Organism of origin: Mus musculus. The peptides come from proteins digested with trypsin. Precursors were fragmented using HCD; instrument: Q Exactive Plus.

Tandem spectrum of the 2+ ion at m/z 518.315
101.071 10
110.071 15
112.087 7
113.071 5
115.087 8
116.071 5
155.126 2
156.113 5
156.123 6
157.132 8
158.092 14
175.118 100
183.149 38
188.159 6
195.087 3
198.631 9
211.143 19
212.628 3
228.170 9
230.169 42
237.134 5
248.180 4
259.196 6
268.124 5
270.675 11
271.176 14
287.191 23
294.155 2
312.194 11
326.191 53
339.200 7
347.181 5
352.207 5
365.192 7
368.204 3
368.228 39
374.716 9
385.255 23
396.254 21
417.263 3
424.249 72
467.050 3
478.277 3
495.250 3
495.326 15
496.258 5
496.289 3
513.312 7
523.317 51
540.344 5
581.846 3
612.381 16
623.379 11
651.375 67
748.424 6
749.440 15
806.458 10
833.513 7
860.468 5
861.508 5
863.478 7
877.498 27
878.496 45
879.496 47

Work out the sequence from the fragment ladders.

Precursor at m/z 518.315 and 2+, hence neutral mass 1034.615 Da.

y ladder as read from the C-terminus, with water plus a proton (19.018) as the base:
y1 175.118: +156.100 = R
y3 385.255: +210.137 = a mass that would fit L/I + P
y4 513.312: +128.057 = Q
y5 612.381: +99.069 = V
y6 749.440: +137.059 = H
From the last y ion to the intact peptide (MH+): 286.18 = G with the terminal +229.16

For the b series, read from the N-terminus and start from a proton (1.007):
b1 287.191: +286.184 = G with the terminal +229.16
b2 424.249: +137.058 = H
b3 523.317: +99.068 = V
b4 651.375: +128.058 = Q
b5 748.424: +97.049 = P
b6 861.508: +113.084 = L/I
Taking water and the last b ion from MH+ leaves 156.10 = R

With a calculated mass of 1034.619 Da, (+229.16)-GHVQPIR is the matched peptide. Note that the steps do not separate L from I.

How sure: 0.99
Assignments:
175.118	y1
424.249	b2
651.375	b4
326.191	b4^2+
523.317	b3
230.169	whole tag
368.228	y3-17
183.149	internal-PI-28
287.191	b1
385.255	y3
396.254	a2
211.143	internal-PI
612.381	y5
110.071	imm H
495.326	a3
749.440	y6
158.092	y1-17
271.176	y2-17
623.379	a4
101.071	imm Q
374.716	b5^2+
513.312	y4
112.087	imm R-17
365.192	internal-HVQ
833.513	a6
339.200	internal-QPI
259.196	a1
748.424	b5
861.508	b6
237.134	internal-HV
496.289	y4-17